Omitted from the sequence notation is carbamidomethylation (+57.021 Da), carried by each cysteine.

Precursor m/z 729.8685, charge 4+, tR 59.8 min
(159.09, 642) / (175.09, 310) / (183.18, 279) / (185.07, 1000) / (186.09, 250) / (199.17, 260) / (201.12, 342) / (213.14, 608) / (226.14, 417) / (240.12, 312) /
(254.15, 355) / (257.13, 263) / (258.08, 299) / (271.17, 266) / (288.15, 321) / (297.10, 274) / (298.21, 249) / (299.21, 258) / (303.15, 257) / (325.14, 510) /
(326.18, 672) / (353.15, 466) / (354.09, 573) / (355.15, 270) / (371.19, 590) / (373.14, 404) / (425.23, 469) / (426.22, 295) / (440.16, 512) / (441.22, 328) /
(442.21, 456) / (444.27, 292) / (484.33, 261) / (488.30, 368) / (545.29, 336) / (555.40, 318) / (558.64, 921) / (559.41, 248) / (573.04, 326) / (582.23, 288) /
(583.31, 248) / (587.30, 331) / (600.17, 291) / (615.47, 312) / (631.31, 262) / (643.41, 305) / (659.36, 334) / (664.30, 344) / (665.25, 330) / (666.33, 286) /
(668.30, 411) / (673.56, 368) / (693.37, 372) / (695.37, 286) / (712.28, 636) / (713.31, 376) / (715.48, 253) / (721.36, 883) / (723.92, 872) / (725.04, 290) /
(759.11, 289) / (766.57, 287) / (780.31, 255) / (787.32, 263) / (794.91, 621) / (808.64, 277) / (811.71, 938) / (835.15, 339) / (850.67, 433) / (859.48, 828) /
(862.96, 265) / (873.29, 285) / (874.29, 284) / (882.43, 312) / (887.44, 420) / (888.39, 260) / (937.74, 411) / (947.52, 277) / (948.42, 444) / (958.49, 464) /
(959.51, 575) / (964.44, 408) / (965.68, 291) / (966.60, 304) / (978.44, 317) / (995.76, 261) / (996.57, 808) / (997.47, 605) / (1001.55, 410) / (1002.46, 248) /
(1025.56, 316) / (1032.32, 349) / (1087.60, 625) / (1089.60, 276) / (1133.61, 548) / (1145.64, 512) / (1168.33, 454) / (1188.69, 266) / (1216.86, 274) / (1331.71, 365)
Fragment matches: nothing assigned
Potential peptides: no reliable match
Precursor neutral mass: 2915.445 Da

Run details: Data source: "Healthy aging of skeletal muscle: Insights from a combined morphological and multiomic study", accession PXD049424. The sample comes from Homo sapiens. Conditions of this sample: material: skeletal muscle biopsy; clinical group: healthy (no neuromuscular disorder); extract: whole tissue protein lysate, tryptic digest. Proteolysis was carried out with trypsin. Fragmentation: HCD; instrument: Orbitrap Fusion Lumos. Expect fragment mass errors of up to 0.5 m/z.